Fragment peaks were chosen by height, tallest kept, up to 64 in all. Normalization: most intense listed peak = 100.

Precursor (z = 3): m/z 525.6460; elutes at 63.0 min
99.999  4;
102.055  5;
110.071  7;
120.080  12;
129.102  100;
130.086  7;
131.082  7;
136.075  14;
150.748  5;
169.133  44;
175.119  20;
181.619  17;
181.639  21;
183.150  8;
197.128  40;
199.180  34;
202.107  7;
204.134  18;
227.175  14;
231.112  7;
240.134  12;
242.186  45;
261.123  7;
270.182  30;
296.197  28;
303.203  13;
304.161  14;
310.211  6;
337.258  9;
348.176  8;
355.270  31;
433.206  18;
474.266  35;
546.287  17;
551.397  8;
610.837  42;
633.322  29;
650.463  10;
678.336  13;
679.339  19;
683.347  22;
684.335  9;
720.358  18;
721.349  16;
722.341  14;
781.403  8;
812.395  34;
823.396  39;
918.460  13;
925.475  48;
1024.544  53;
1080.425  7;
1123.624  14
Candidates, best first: {"LKIPVVLENEHVGK": "99%"}
PTMs: none | Molecular formula: C72H123N19O20 | Calculated mass: 1573.9192 Da | Precursor error: -1.9 ppm | Intensity explained: 51% | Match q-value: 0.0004 | Measured neutral mass: 1573.916 Da | Order taken from the database: L1-K2, N9-H11, G13-K14
Peak identities: y2 at 204.134, y3 at 303.203, y6 at 683.347, y7 at 812.395, y8 at 925.475, y9 at 1024.544, y10 at 1123.624, y11++ at 610.837, b2 at 242.186, b3 at 355.270, b5 at 551.397, b6 at 650.463, y1-H2O at 129.102, y1-NH3 at 130.086, b3-H2O at 337.258, b3-H2O++ at 169.133, int PVV at 296.197, int IPV at 310.211, imm(E) at 102.055, imm(H) at 110.071

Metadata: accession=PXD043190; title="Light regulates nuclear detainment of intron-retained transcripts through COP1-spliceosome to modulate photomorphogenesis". This sample is of Arabidopsis thaliana origin. Experimental condition: genotype: DCS3 overexpression (HA tag); treatment: immunoprecipitation bait DCS3 (HA tag). The enzyme used for digestion was trypsin. Spectra were acquired by HCD fragmentation; the instrument was Orbitrap Fusion.